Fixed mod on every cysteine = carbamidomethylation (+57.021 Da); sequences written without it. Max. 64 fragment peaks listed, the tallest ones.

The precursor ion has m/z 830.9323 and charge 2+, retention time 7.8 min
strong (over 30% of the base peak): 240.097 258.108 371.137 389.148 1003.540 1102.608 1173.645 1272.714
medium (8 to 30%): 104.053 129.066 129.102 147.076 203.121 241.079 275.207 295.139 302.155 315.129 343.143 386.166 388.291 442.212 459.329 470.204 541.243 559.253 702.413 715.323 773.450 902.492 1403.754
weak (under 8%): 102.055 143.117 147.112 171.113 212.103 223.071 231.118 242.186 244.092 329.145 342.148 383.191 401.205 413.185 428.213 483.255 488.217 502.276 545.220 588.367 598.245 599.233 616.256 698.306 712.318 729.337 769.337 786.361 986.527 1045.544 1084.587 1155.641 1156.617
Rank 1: EQMVAVTEANEALKK
Assignment confidence: very high
Close rivals: nothing close
Calculated mass: 1659.8502 Da | Mass error: -0.1 ppm | Explained intensity: 83% | Backbone bonds with an ion: 13 of 14 | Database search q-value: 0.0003 | Precursor neutral mass: 1659.850 Da | Residues whose order the peaks leave open: E1-Q2
Ions assigned: {"y(1) +K": 147.112, "y(2) +K": 275.207, "y(3) +L": 388.291, "y(4) +A": 459.329, "y(5) +E": 588.367, "y(6) +N": 702.413, "y(7) +A": 773.450, "y(8) +E": 902.492, "y(9) +T": 1003.540, "y(9)²⁺": 502.276, "y(10) +V": 1102.608, "y(11) +A": 1173.645, "y(12) +V": 1272.714, "y(13) +M": 1403.754, "b(2) +EQ": 258.108, "b(3) +M": 389.148, "b(4) +V": 488.217, "b(5) +A": 559.253, "y(1)-H2O": 129.102, "y(11)-H2O": 1155.641, "y(11)-NH3": 1156.617, "b(2)-H2O": 240.097, "b(2)-NH3": 241.079, "b(3)-H2O": 371.137, "b(4)-H2O": 470.204, "b(5)-H2O": 541.243, "a(1)": 102.055, "internal-VA-CO": 143.117, "internal-VA": 171.113, "internal-MV-CO": 203.121, "internal-MV": 231.118, "internal-LK": 242.186, "internal-NE": 244.092, "internal-MVA": 302.155, "internal-EAN": 315.129, "internal-ANEA": 386.166, "internal-AVTE": 401.205, "internal-NEAL": 428.213, "M immonium": 104.053}

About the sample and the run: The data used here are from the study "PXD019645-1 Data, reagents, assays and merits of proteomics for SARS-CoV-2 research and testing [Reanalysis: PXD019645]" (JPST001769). Digest: trypsin. The mass spectrometer was Orbitrap Fusion Lumos.